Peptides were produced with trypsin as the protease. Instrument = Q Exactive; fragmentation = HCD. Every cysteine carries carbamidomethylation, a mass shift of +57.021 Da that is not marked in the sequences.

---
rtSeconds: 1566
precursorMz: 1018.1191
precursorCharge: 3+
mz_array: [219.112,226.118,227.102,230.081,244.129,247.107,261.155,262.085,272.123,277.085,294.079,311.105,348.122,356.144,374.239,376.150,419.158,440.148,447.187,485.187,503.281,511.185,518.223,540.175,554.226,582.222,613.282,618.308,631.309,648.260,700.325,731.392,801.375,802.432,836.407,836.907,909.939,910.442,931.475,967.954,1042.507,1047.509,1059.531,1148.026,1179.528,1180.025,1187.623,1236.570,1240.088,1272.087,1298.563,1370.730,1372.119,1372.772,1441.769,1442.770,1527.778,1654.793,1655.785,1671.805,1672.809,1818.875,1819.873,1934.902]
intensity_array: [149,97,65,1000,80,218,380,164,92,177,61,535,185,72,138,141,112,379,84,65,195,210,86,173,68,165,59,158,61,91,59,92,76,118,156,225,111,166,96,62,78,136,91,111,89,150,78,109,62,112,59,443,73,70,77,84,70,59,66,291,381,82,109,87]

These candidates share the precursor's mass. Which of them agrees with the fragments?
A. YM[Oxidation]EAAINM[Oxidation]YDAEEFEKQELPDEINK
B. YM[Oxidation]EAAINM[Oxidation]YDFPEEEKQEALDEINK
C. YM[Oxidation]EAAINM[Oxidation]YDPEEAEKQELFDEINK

Option B: YM[Oxidation]EAAINM[Oxidation]YDFPEEEKQEALDEINK.

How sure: 99%
Peaks accounted for: {"261.155": "y2", "374.239": "y3", "503.281": "y4", "618.308": "y5", "731.392": "y6", "802.432": "y7", "931.475": "y8", "1059.531": "y9", "1187.623": "y10", "1671.805": "y14", "836.407": "y14++", "1818.875": "y15", "909.939": "y15++", "1179.528": "y19++", "311.105": "b2", "440.148": "b3", "511.185": "b4", "582.222": "b5", "244.129": "y2-NH3", "1042.507": "y9-NH3", "247.107": "b2-CH4SO", "376.150": "b3-CH4SO", "447.187": "b4-CH4SO", "518.223": "b5-CH4SO", "631.309": "b6-CH4SO", "554.226": "a5", "272.123": "int(EAA)", "348.122": "int(M[Oxidation]EA)", "356.144": "int(PEE)", "419.158": "int(M[Oxidation]EAA)", "485.187": "int(PEEE)", "540.175": "int(NM[Oxidation]YD)", "613.282": "int(PEEEK)", "836.907": "y14++ isotope", "910.442": "y15++ isotope", "1180.025": "y19++ isotope", "1672.809": "y14 isotope", "1819.873": "y15 isotope"}